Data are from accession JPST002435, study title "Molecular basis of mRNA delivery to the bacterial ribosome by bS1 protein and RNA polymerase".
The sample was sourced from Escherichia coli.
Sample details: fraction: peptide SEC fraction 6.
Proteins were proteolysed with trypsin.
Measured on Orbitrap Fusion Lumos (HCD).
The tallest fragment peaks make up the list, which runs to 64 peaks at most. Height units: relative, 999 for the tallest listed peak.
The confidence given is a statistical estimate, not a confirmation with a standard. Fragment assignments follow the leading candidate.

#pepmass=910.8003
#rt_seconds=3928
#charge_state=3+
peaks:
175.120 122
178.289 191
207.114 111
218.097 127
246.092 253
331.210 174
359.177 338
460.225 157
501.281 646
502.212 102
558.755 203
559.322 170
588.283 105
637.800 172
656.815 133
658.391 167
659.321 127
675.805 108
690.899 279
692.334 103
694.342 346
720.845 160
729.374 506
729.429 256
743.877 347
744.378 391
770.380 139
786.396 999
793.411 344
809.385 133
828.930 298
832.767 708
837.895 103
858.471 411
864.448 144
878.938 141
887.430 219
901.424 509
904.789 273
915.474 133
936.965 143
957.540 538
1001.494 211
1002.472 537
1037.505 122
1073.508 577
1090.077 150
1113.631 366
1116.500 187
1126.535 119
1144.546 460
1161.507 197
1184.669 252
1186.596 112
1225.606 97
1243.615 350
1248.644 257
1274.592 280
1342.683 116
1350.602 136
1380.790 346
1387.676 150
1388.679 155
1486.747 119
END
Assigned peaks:
y1 +R	175.120
y3 +GV	331.210
y5 +ID	559.322
y6 +V	658.391
y7 +A	729.429
y8 +E	858.471
y9 +V	957.540
y11 +GV	1113.631
y12 +A	1184.669
y14 +PV	1380.790
y14^2	690.899
y21^2	1090.077
y24^2 +PGY	1248.644
y24^3	832.767
b12	1350.602
b12^2	675.805
b15^2 +PVA	809.385
b16^2 +G	837.895
b17^2 +V	887.430
b18^2 +V	936.965
b19^2 +E	1001.494
a2	207.114
prec-H2O^3	904.789
Peptide: FSPGYM(+15.99)AMAHQLPVAGVVEAVIDGVR, 55%; FSPGYMAM(+15.99)AHQLPVAGVVEAVIDGVR, 45%
The doubt is over which residue is modified.
Another precursor seems to contribute: NMITGAAQMDGAILVVAATDGPMPQTR, 3+, precursor 910.45. Ions: b2 246.092, b3 359.177, b4 460.225, y4 501.281, b6 588.283, b7 659.321, y6 729.374, y7 786.396, y8 901.424, y9 1002.472, y10 1073.508, y11 1144.546, b12 1161.507, y12 1243.615, b13 1274.592, y13 1342.683, b14 1387.676, b15 1486.747